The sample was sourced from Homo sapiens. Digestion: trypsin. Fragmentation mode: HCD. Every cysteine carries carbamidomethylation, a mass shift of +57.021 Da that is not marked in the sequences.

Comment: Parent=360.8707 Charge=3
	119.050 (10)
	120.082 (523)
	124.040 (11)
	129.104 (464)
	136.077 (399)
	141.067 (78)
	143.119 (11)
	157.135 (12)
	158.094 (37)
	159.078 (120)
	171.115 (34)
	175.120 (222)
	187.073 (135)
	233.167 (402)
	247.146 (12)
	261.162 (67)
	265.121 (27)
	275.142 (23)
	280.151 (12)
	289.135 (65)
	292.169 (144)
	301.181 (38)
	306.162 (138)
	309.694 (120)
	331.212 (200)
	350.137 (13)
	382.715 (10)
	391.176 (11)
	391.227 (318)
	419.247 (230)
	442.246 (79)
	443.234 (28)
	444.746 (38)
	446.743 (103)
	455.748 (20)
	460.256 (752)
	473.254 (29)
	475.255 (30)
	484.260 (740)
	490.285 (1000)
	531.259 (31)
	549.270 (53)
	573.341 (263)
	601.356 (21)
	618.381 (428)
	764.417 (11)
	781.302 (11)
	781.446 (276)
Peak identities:
m/z 175.120: y1
m/z 306.162: y2
m/z 419.247: y3
m/z 490.285: y4
m/z 618.381: y5
m/z 309.694: y5 2+
m/z 781.446: y6
m/z 391.227: y6 2+
m/z 455.748: y7 2+
m/z 484.260: y8 2+
m/z 171.115: b2
m/z 158.094: y1-NH3
m/z 289.135: y2-NH3
m/z 473.254: y4-NH3
m/z 601.356: y5-NH3
m/z 301.181: y5-NH3 2+
m/z 764.417: y6-NH3
m/z 382.715: y6-NH3 2+
m/z 446.743: y7-H2O 2+
m/z 475.255: y8-H2O 2+
m/z 143.119: a2
m/z 159.078: internal GE-CO
m/z 187.073: internal GE
m/z 292.169: internal YK
m/z 350.137: internal GEY
m/z 136.077: imm(Y)
Likeliest peptide: IGEYKAIMR 0.99
Formula: C48H81N13O13S; Theoretical neutral mass: 1079.5798 Da; Protein: Transcription factor SOX-5 (SOX5, P35711); Position in protein: 642-650; Observed mass: 1079.590 Da; Residues whose order the peaks leave open: none